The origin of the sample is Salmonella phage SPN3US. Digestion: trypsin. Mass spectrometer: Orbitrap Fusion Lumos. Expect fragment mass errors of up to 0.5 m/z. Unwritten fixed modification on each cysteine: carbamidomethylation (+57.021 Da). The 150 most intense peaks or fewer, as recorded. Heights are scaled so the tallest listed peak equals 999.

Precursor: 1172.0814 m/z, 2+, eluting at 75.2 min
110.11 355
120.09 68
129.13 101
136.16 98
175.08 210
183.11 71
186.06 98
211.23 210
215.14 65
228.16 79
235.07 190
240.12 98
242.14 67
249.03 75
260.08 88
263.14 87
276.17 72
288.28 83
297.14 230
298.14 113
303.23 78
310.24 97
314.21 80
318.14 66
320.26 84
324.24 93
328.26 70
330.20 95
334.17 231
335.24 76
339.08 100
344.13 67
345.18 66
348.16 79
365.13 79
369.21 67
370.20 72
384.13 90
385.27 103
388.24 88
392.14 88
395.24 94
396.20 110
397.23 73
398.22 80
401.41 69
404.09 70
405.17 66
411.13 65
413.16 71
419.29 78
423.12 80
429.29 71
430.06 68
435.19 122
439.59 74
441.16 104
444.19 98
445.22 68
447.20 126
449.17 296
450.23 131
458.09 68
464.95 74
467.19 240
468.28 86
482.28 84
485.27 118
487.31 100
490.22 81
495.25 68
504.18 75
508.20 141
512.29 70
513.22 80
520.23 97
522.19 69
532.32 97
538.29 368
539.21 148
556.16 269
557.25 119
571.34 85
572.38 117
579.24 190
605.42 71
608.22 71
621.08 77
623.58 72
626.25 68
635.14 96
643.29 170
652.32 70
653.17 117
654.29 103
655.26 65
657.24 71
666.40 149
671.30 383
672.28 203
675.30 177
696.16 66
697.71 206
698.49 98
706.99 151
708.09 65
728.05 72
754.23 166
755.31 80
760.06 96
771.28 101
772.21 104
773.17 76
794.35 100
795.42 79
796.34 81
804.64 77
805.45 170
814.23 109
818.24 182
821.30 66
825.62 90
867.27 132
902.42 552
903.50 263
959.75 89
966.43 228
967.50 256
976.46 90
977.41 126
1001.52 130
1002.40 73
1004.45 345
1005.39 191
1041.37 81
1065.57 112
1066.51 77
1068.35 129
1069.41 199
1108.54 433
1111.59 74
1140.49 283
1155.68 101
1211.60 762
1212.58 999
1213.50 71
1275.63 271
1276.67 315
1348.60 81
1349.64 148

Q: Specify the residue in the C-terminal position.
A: R (arginine).

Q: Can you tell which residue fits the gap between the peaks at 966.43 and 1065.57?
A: It works out to 99.14, which fits valine (V) (residue mass 99.07).

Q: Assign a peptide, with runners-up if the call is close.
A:
  [-17.0265]-QQGSTADM[+15.9949]IHPIVPLIAYM[+15.9949]SR [secure, 99%]

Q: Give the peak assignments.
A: 671.30 b7, 538.29 b6-H2O, 110.11 H immonium, 1275.63 y11, 556.16 b6, 467.19 b5-H2O, 297.14 b3, 966.43 y8, 175.08 y1, 672.28 b7 iso1, 818.24 b8, 643.29 y5, 706.99 y12 2+, 1068.35 b10, 557.25 b6 iso1, 485.27 b5, 653.17 b7-H2O, 1065.57 y9, 136.16 Y immonium, 240.12 b2, 384.13 b4, 392.14 y3-NH3, 468.28 b5-H2O iso1, 1066.51 y9 iso1, 626.25 y5-NH3

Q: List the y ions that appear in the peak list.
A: y1, y5, y8, y9, y11 and y12.

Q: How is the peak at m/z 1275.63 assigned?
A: The m/z 1275.63 peak is y11, meaning the last 11 residues (PIVPLIAYMSR), charge 1+.

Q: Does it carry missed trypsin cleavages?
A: Missed cleavages: none.